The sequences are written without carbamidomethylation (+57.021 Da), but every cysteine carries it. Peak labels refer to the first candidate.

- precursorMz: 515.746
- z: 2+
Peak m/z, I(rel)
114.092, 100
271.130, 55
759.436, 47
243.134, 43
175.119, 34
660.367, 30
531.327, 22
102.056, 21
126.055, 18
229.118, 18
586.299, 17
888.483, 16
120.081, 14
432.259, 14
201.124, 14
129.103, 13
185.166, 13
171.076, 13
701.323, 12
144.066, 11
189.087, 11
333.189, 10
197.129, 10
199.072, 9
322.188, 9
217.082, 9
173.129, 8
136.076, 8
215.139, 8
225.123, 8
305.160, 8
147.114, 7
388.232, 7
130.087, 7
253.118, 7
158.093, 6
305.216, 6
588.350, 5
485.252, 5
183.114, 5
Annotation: y1 +R 175.119 | y2 +F 322.188 | y3 +Y 485.252 | y4 +T 586.299 | y5 +D 701.323 | b2 +ES 217.082 | y1-NH3 158.093 | y2-NH3 305.160 | b2-H2O 199.072 | a1 102.056 | a2 189.087 | Imm-F 120.081 | Imm-Y 136.076
Likeliest peptide: ESLDTYFR - confident
Mods: none; Formula: C46H67N11O16; Intensity explained: 24%; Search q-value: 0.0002; Protein: Putative Fis-like DNA-binding protein (H16_A0502, Q0KEB9); Measured neutral mass: 1029.477 Da

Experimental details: The sample was taken from Cupriavidus necator H16. Recorded for this sample: strain: Re2058/pCB113 (derived from H16); material: promoter pull-down eluate from crude protein extract; medium: mineral salts medium with canola oil and urea; treatment: promoter DNA pull-down. Digestion protease: trypsin. The experiment used Q Exactive HF as its mass spectrometer. Processing: isotope clusters collapsed and converted to charge 1; other peaks left as measured.